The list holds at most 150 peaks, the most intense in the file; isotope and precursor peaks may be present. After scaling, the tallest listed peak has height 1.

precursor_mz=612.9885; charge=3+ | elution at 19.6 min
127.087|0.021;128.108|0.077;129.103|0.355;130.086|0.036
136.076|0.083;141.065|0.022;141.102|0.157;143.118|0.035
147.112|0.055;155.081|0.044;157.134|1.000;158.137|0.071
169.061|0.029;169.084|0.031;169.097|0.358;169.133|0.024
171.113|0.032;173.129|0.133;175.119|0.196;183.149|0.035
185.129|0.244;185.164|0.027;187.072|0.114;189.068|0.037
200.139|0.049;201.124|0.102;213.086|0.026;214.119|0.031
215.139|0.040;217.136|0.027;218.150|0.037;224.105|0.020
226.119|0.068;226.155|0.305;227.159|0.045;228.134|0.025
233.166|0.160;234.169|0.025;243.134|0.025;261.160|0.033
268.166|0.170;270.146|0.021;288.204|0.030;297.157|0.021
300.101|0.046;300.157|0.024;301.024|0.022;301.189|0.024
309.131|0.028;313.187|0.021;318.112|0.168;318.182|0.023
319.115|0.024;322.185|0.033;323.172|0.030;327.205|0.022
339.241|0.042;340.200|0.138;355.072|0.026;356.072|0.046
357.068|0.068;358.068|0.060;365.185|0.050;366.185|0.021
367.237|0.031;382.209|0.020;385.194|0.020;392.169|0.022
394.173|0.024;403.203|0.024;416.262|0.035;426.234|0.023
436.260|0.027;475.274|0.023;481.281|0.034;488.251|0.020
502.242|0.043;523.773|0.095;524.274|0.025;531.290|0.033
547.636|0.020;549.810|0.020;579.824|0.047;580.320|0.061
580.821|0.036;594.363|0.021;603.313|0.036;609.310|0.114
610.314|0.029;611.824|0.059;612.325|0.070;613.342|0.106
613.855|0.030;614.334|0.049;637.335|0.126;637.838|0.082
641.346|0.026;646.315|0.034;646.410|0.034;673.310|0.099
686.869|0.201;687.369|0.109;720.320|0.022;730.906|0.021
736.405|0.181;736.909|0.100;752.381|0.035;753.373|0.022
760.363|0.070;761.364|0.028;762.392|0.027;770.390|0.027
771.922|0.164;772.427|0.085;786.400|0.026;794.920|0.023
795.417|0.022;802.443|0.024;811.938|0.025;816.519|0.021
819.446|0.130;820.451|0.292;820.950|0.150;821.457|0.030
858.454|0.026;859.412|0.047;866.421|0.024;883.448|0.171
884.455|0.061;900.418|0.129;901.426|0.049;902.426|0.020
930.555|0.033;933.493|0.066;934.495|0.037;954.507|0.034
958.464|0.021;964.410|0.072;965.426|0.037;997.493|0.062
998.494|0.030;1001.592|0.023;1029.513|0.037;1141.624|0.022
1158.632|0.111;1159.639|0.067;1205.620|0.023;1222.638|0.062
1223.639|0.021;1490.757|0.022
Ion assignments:
147.112: y1+
218.150: y2+
365.185: y3+
673.310: y6+
786.400: y7+
883.448: y8+
997.493: y9+
1222.638: y11+
762.392: y14++
185.129: b2+
502.242: b5+
954.507: b9+
129.103: y1-H2O+
130.086: y1-NH3+
200.139: y2-H2O+
201.124: y2-NH3+
301.189: y3-CH4SO+
609.310: y6-CH4SO+
819.446: y8-CH4SO+
866.421: y8-NH3+
933.493: y9-CH4SO+
1205.620: y11-NH3+
603.313: y11-NH3++
157.134: a2+
268.166: internal PLG
300.101: internal EGM-H2O
300.157: internal IEG
309.131: internal GNH
318.112: internal EGM
339.241: internal LPK
340.200: internal PKN
382.209: internal NPLG
158.137: a2+ isotope
319.115: internal EGM isotope
366.185: y3+ isotope
610.314: y6-CH4SO+ isotope
884.455: y8+ isotope
934.495: y9-CH4SO+ isotope
998.494: y9+ isotope
1223.639: y11+ isotope
Assignment: AIEGMLPKNPLGNHM[Oxidation]AK
ID confidence: confident, 99%
PTMs: oxidation on M15
Error: +2.8 ppm
Explained intensity: 38%
Bonds covered: 11 of 16
Source protein: Large ribosomal subunit protein uL13 (rplM, A0A0K2GC42)
Order taken from the database: A1-I2, G4-M5, P7-K8, G12-H14

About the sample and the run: This sample is of Nitrospira moscoviensis origin. Recorded for this sample: strain: M-1; genome: NZ_CP011801.1; material: cells; medium: NOB mineral salts medium with nitrite; setting: membrane bioreactor, steady state; extract: membrane protein fraction (DDM solubilised). Digestion enzyme: trypsin. Recorded on Q Exactive.